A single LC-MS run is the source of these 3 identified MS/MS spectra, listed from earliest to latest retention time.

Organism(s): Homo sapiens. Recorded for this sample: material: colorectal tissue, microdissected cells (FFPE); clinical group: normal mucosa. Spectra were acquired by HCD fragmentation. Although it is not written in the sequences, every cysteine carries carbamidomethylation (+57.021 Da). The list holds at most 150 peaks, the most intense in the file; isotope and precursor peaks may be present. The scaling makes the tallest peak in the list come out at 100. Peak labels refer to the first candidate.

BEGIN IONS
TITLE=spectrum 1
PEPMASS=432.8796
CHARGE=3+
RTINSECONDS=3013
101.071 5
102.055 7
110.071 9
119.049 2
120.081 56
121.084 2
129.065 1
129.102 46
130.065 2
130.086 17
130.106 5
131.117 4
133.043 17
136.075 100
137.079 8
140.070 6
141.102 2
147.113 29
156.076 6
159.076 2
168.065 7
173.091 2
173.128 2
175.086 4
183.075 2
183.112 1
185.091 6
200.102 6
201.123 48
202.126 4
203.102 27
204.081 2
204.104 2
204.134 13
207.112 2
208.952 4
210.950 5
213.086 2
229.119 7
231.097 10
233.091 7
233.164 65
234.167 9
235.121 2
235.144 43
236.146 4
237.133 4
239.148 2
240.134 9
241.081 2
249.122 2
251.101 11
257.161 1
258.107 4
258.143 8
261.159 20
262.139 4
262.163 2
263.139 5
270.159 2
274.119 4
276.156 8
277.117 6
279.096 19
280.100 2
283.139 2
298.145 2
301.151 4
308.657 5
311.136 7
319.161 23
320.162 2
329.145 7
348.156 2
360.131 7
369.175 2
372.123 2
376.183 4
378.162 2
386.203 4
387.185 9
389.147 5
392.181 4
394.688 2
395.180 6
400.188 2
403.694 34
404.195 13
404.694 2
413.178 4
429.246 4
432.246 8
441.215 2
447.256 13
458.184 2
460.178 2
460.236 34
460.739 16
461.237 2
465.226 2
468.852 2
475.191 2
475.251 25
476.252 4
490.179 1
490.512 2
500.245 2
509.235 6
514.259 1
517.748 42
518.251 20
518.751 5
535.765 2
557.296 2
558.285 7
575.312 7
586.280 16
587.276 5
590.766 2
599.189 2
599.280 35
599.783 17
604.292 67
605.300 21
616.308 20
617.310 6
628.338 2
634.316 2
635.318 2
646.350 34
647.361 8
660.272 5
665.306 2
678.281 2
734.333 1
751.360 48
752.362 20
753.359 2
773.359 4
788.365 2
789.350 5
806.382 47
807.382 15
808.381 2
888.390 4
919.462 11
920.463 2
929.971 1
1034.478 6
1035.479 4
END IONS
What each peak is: 147.113 (y_1), 262.139 (y_2), 319.161 (y_3), 447.256 (y_4), 575.312 (y_5), 646.350 (y_6), 806.382 (y_7), 403.694 (y_7(2+)), 919.462 (y_8), 460.236 (y_8(2+)), 517.748 (y_9(2+)), 599.280 (y_10(2+)), 263.139 (b_2), 378.162 (b_3), 129.102 (y_1-18), 130.086 (y_1-17), 301.151 (y_3-18), 429.246 (y_4-18), 558.285 (y_5-17), 628.338 (y_6-18), 788.365 (y_7-18), 789.350 (y_7-17), 394.688 (y_7-18(2+)), 395.180 (y_7-17(2+)), 590.766 (y_10-17(2+)), 235.144 (a_2), 200.102 (int(AQ)), 201.123 (int(DL-28)), 229.119 (int(DL)), 251.101 (int(YD-28)), 257.161 (int(QK)), 274.119 (int(LC)), 279.096 (int(YD)), 360.131 (int(CAQ)), 389.147 (int(DLC)), 392.181 (int(YDL)), 101.071 (imm Q), 133.043 (imm C(cam)), 136.075 (imm Y), 130.106 (y_1-18 isotope), 137.079 (imm Y isotope), 202.126 (int(DL-28) isotope), 236.146 (a_2 isotope), 280.100 (int(YD) isotope), 320.162 (y_3 isotope), 404.195 (y_7(2+) isotope), 404.694 (y_7(2+) 2nd isotope), 460.739 (y_8(2+) isotope), 461.237 (y_8(2+) 2nd isotope), 518.251 (y_9(2+) isotope), 518.751 (y_9(2+) 2nd isotope), 599.783 (y_10(2+) isotope), 807.382 (y_7 isotope), 808.381 (y_7 2nd isotope), 920.463 (y_8 isotope)
Plausible peptides:
1) VYDLCAQKGDK (99%)
Calculated mass: 1295.6180 Da
Bonds covered: 10 of 10

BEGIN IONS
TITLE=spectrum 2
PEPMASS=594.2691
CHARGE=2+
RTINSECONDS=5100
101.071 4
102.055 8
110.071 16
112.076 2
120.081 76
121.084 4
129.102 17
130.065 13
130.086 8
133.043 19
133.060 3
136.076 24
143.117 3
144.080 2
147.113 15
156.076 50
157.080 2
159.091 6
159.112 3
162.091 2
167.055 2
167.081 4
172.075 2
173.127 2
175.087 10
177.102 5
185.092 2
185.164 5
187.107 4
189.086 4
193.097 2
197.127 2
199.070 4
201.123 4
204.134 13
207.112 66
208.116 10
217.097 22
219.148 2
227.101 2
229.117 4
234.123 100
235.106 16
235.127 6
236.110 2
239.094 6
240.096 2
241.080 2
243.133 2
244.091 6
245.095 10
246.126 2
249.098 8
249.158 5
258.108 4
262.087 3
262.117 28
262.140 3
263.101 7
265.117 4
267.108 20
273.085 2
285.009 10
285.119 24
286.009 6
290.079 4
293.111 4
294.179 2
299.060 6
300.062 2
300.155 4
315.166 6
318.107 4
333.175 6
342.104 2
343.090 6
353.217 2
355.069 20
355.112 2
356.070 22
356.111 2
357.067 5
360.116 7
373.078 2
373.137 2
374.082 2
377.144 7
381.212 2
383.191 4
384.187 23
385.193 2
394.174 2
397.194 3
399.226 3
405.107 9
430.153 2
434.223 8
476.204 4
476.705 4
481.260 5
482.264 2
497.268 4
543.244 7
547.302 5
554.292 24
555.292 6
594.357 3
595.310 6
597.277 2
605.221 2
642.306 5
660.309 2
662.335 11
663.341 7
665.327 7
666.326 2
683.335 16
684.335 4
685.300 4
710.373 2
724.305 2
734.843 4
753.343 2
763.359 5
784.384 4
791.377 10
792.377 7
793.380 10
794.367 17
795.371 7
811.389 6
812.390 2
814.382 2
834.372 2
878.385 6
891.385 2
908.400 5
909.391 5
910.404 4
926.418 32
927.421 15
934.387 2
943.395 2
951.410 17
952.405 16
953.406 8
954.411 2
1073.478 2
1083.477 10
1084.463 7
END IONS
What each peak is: 156.076 (y_1), 285.119 (y_2), 384.187 (y_3), 497.268 (y_4), 554.292 (y_5), 683.335 (y_6), 811.389 (y_7), 926.418 (y_8), 1073.478 (y_9), 262.117 (b_2), 377.144 (b_3), 267.108 (y_2-18), 665.327 (y_6-18), 793.380 (y_7-18), 794.367 (y_7-17), 397.194 (y_7-18(2+)), 908.400 (y_8-18), 909.391 (y_8-17), 245.095 (b_2-17), 360.116 (b_3-17), 234.123 (a_2), 201.123 (int(VE-28)), 229.117 (int(VE)), 235.106 (int(FD-28)), 240.096 (int(QE-18)), 244.091 (int(DQ)), 258.108 (int(QE)), 263.101 (int(FD)), 300.155 (int(EGL)), 373.137 (int(DQE)), 430.153 (int(DQEG)), 101.071 (imm Q), 102.055 (imm E), 110.071 (imm H), 120.081 (imm F), 121.084 (imm F isotope), 157.080 (y_1 isotope), 235.127 (a_2 isotope), 236.110 (int(FD-28) isotope), 385.193 (y_3 isotope), 555.292 (y_5 isotope), 666.326 (y_6-18 isotope), 684.335 (y_6 isotope), 795.371 (y_7-17 isotope), 812.390 (y_7 isotope), 927.421 (y_8 isotope)
Plausible peptides:
1) NFDQEGLVEH (99%)
Calculated mass: 1186.5255 Da
Bonds covered: 9 of 9

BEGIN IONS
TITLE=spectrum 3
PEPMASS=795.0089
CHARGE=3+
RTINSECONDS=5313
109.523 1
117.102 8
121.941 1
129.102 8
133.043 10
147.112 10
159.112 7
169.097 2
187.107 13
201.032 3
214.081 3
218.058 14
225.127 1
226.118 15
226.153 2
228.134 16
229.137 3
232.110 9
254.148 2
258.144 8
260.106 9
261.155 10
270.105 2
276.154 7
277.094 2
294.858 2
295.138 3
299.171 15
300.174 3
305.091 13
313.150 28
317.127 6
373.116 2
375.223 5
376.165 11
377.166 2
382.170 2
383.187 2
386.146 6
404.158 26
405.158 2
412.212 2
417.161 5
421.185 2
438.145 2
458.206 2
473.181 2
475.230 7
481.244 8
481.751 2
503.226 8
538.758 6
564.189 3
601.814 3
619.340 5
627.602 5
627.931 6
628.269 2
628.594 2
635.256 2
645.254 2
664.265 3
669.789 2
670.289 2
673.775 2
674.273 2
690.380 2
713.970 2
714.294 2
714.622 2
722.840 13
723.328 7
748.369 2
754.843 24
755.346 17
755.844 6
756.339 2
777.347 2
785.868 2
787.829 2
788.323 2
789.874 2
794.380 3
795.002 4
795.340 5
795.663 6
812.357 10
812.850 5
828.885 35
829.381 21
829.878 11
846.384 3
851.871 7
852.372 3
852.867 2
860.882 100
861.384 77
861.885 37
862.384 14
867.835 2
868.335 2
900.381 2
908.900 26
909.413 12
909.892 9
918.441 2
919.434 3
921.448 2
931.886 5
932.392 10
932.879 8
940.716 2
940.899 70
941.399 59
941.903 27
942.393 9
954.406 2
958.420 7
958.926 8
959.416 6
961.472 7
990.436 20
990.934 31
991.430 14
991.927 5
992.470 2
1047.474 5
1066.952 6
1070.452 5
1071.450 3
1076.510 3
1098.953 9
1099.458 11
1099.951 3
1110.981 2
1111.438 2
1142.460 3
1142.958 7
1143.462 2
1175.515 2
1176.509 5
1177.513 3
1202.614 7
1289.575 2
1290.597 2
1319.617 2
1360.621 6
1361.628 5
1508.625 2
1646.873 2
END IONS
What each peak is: 147.112 (y_1), 276.154 (y_2), 375.223 (y_3), 748.369 (y_7), 481.244 (y_9(2+)), 1076.510 (y_10), 538.758 (y_10(2+)), 669.789 (y_12(2+)), 754.843 (y_14(2+)), 812.357 (y_15(2+)), 860.882 (y_16(2+)), 940.899 (y_17(2+)), 990.436 (y_18(2+)), 1070.452 (y_19(2+)), 713.970 (y_19(3+)), 1098.953 (y_20(2+)), 1142.460 (y_21(2+)), 187.107 (b_2), 404.158 (b_4), 503.226 (b_5), 129.102 (y_1-18), 258.144 (y_2-18), 722.840 (y_14-64(2+)), 828.885 (y_16-64(2+)), 851.871 (y_16-18(2+)), 908.900 (y_17-64(2+)), 931.886 (y_17-18(2+)), 932.392 (y_17-17(2+)), 1066.952 (y_20-64(2+)), 169.097 (b_2-18), 226.118 (b_3-18), 386.146 (b_4-18), 645.254 (b_6-18), 159.112 (a_2), 376.165 (a_4), 475.230 (a_5), 795.002 (precursor(3+)), 218.058 (int(GC)), 232.110 (int(CV-28)), 260.106 (int(CV)), 270.105 (int(PDG)), 305.091 (int(SGC)), 317.127 (int(GCV)), 373.116 (int(CPD)), 133.043 (imm C(cam)), 377.166 (a_4 isotope), 405.158 (b_4 isotope), 670.289 (y_12(2+) isotope), 755.346 (y_14(2+) isotope), 755.844 (y_14(2+) 2nd isotope), 756.339 (y_14(2+) 3rd isotope), 795.340 (precursor(3+) isotope), 829.381 (y_16-64(2+) isotope), 829.878 (y_16-64(2+) 2nd isotope), 852.372 (y_16-18(2+) isotope), 852.867 (y_16-18(2+) 2nd isotope), 861.384 (y_16(2+) isotope), 861.885 (y_16(2+) 2nd isotope), 862.384 (y_16(2+) 3rd isotope), 941.399 (y_17(2+) isotope), 941.903 (y_17(2+) 2nd isotope), 990.934 (y_18(2+) isotope), 991.430 (y_18(2+) 2nd isotope), 991.927 (y_18(2+) 3rd isotope), 1099.458 (y_20(2+) isotope), 1099.951 (y_20(2+) 2nd isotope), 1142.958 (y_21(2+) isotope), 1143.462 (y_21(2+) 2nd isotope)
Plausible peptides:
1) VSGCVCPDGLM[+15.9949]DDGRGGCVVEK (99%)
Calculated mass: 2382.0072 Da
Bonds covered: 15 of 21